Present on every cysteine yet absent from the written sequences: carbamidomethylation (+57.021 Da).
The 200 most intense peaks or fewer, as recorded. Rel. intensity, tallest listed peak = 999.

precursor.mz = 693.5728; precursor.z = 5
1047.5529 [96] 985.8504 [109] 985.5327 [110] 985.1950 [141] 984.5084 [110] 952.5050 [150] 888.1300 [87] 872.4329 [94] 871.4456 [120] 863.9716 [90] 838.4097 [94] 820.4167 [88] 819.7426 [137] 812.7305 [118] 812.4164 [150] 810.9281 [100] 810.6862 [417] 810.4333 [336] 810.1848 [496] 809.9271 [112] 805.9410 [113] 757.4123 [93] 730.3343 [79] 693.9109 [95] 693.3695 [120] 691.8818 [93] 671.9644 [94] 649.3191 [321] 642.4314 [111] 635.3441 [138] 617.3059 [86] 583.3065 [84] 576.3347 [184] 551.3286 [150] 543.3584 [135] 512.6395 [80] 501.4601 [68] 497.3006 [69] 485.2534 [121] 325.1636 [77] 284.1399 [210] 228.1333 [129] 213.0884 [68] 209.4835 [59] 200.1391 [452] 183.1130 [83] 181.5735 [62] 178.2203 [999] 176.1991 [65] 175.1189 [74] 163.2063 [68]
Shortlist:
1. NLPWVEK(gg)YRPQTLNDLISHQDILSTIQK - 90%
Modifications: a diglycine remnant of ubiquitin on K7
Elemental formula: C155H247N43O47
Calculated monoisotopic mass: 3462.8260 Da
Precursor error: +0.5 ppm
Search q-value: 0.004
Taxon: Homo sapiens
Neutral mass: 3462.828 Da
Order not fixed by the main ion series: N1-L2, P3-W4, V5-N14, D15-L16, S18-L23, S24-K28
Assignments:
| m/z | ion |
|---|---|
| 200.1391 | a2 |
| 228.1333 | b2 |
| 576.3347 | y5 |
| 583.3065 | y10-NH3^2+ |
| 635.3441 | y11^2+ |
| 691.8818 | y12^2+ |
| 805.9410 | y14^2+ |
| 985.1950 | y24^3+ |
| 985.5327 | y24^3+ isotope |

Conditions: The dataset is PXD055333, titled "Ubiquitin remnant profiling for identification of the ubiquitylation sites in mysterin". Source species: Homo sapiens. The sample: strain: HEK293T; material: cells; genotype: mysterin RZ finger mutant (H4509A) overexpression; extract: K-ε-GG ubiquitin remnant peptide enrichment. The protease used was trypsin. Spectra were acquired by HCD fragmentation; the instrument was Orbitrap Fusion Lumos.